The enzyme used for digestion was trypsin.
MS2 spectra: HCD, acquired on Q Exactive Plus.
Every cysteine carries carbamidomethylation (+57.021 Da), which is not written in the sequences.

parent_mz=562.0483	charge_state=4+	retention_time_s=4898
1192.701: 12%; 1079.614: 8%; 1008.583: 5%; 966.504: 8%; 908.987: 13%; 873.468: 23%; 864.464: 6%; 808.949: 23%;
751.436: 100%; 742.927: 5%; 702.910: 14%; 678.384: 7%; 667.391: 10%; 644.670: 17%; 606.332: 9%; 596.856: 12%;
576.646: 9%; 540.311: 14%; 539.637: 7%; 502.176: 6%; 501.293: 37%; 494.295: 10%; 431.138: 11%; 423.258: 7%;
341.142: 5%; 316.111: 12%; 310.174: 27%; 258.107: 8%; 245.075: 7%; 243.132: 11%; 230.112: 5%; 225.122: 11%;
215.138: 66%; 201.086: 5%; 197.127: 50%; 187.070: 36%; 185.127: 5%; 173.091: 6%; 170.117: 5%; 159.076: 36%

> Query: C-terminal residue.
Lysine, written K.

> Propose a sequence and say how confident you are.
EIADAEDPAAKREELIALYK
Conf.: 99%
Close rivals: n/a

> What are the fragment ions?
310.174 y(2) | 423.258 y(3) | 494.295 y(4) | 667.391 y(11)(2+) | 702.910 y(12)(2+) | 751.436 y(13)(2+) | 501.293 y(13)(3+) | 808.949 y(14)(2+) | 539.637 y(14)(3+) | 873.468 y(15)(2+) | 908.987 y(16)(2+) | 606.332 y(16)(3+) | 966.504 y(17)(2+) | 644.670 y(17)(3+) | 243.132 b(2) | 742.927 y(13)-NH3(2+) | 864.464 y(15)-H2O(2+) | 225.122 b(2)-H2O | 215.138 a(2) | 159.076 AD-CO internal | 173.091 AE-CO internal | 185.127 IA internal | 187.070 AD internal | 201.086 AE internal | 245.075 ED internal | 258.107 ADA internal | 316.111 DAE internal | 431.138 DAED internal

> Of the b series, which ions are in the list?
b2.